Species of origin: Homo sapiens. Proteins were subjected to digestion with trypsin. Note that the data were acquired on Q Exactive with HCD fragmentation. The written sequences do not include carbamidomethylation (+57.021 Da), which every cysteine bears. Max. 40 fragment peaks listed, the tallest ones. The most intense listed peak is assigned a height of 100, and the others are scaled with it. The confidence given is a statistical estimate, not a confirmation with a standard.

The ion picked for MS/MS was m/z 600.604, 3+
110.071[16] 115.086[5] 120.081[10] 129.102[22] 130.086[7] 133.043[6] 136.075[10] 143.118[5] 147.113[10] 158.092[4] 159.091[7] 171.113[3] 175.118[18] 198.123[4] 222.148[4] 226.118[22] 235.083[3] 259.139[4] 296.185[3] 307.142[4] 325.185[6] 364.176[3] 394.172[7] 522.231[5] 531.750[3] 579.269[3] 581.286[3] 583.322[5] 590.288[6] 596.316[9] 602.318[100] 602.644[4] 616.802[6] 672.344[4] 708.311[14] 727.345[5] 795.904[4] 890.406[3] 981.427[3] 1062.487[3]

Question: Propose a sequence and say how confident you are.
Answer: KPGQNFM[Oxidation]CLWQSCK (prob. 99%)

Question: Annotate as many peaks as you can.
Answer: 120.081 is imm. F, 129.102 is y(1)-H2O, 130.086 is y(1)-NH3, 133.043 is imm. C(cam), 147.113 is y(1), 159.091 is imm. W, 307.142 is y(2), 394.172 is y(3), 522.231 is y(4), 579.269 is parent-CH4SO³⁺, 672.344 is b(6), 708.311 is y(5), 981.427 is y(7)

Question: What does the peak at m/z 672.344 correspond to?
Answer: m/z 672.344, ion b(6), the first 6 residues (KPGQNF), charge 1+.

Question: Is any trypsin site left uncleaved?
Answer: No.

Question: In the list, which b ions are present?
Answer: b6.

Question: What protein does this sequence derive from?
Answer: AT-rich interactive domain-containing protein 2 (ARID2, Q68CP9), residues 1627 to 1640.